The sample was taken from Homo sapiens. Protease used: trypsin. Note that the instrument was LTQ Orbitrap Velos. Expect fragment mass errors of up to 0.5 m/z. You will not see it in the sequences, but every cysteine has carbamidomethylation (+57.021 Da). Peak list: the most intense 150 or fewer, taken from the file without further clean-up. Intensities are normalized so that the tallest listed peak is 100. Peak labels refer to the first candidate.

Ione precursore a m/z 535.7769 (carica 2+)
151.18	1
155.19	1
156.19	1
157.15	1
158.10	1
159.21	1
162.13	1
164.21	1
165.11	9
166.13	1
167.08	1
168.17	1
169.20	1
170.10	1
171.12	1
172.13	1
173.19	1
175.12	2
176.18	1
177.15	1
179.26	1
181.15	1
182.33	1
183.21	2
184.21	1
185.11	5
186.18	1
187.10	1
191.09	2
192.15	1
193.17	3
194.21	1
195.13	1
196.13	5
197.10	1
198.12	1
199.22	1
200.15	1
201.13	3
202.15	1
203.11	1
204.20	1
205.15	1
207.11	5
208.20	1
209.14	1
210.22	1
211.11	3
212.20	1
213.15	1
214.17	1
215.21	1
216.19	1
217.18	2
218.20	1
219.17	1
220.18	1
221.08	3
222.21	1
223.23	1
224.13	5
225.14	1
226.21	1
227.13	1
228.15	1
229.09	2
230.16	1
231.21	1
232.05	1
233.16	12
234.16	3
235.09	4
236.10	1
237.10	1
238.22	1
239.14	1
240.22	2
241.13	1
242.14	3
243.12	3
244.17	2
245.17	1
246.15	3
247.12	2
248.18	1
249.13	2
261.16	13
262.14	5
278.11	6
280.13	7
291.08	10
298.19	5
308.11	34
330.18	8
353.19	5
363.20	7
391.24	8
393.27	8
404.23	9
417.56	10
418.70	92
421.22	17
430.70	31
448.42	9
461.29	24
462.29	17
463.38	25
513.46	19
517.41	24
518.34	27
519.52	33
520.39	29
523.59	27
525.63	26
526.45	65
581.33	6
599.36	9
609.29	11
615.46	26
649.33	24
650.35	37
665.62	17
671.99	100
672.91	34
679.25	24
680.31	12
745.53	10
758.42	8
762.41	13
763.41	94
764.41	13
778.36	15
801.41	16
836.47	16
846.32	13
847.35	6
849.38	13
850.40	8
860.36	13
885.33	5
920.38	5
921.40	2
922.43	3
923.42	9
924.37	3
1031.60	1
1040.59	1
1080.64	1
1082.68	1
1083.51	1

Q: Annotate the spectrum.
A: 650.35 (y5), 763.41 (y6 +I), 923.42 (y7 +C), 308.11 (b2 +FC), 421.22 (b3 +I), 920.38 (b7), 745.53 (y6-H2O), 526.45 (parent-H2O++), 764.41 (y6 isotope), 921.40 (b7 isotope), 924.37 (y7 isotope)

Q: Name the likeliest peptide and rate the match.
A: FCIQEIEK(+4.03) - high, 99%

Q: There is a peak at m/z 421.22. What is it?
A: m/z 421.22: b3, the first 3 residues (FCI), charge 1+.

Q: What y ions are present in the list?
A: y5, y6 and y7.

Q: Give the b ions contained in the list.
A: b2, b3 and b7.

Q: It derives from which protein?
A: RRP12-like protein (RRP12, Q5JTH9), residues 287 to 294.